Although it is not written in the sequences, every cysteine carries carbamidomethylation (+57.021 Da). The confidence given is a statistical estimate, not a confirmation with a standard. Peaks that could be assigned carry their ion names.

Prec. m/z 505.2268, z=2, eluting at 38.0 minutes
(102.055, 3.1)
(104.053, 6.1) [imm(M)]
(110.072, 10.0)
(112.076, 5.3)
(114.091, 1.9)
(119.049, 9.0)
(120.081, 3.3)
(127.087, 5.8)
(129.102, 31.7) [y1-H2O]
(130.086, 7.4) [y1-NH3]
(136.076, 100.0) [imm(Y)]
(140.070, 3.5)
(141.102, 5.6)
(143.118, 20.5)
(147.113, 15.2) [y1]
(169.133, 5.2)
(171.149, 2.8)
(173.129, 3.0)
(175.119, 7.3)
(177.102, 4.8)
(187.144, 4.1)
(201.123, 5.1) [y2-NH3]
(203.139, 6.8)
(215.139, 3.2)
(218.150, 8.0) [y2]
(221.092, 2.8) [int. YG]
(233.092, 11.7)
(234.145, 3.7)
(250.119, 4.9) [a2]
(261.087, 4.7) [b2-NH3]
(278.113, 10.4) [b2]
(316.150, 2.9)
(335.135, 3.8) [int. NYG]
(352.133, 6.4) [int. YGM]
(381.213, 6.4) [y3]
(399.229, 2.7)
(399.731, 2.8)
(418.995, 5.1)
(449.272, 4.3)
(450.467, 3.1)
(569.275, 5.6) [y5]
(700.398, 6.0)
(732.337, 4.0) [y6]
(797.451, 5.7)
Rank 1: YNYGMYAK
ID confidence: 99%
Runners-up: -
Modifications: none
Precursor error: +1.5 ppm
Bond coverage: 5 of 7
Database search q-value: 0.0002
Protein's organism: Equus caballus
Neutral mass: 1008.439 Da
Order not fixed by the main ion series: Y1-N2, G4-M5

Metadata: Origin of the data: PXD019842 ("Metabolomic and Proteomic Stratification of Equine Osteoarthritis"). Derived from Equus caballus. Recorded for this sample: material: synovial fluid; extract: ProteoMiner depleted. Protease used: trypsin. Instrument = Q Exactive.